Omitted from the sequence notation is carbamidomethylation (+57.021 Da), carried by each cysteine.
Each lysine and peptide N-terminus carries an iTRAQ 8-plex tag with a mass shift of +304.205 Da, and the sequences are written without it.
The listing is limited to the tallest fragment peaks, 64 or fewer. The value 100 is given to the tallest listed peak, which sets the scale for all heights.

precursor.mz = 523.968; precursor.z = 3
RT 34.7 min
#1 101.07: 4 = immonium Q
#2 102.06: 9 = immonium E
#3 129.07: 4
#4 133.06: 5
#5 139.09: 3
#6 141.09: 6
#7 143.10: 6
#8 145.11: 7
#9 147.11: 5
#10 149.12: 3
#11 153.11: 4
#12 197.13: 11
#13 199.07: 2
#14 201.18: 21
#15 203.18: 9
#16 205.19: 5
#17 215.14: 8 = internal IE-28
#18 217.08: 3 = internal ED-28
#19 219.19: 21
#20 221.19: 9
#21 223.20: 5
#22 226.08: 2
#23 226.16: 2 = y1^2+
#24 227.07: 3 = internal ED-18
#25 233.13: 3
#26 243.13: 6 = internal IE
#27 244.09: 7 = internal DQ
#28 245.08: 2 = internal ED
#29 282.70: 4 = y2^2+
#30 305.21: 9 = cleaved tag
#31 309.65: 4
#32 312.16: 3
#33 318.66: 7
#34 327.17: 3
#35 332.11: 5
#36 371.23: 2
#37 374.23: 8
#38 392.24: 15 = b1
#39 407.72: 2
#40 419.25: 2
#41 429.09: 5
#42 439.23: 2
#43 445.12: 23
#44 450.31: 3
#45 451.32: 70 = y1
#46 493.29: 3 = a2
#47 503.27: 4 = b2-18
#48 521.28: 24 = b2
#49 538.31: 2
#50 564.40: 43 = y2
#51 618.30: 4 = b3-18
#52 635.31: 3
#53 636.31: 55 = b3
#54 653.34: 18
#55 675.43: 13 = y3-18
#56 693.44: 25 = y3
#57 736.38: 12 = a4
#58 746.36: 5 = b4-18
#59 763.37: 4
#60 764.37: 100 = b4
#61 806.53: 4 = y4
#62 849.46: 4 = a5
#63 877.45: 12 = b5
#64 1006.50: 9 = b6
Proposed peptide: SEDQIELK
Posterior probability: 0.99
Modifications: only the fixed ones
Formula: C54[13C]14H116N16[15N]2O23
Calculated monoisotopic mass: 1568.8871 Da
Bond coverage: 7 of 7
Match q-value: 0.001
Observed mass: 1568.882 Da
Stretches of unproven order: none

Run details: In terms of species, the sample is from Rattus rattus. Experimental condition: material: INS-1E insulinoma cells; strain: INS-1E. Protein cleavage by trypsin. Recorded with HCD fragmentation (instrument: LTQ Orbitrap Velos).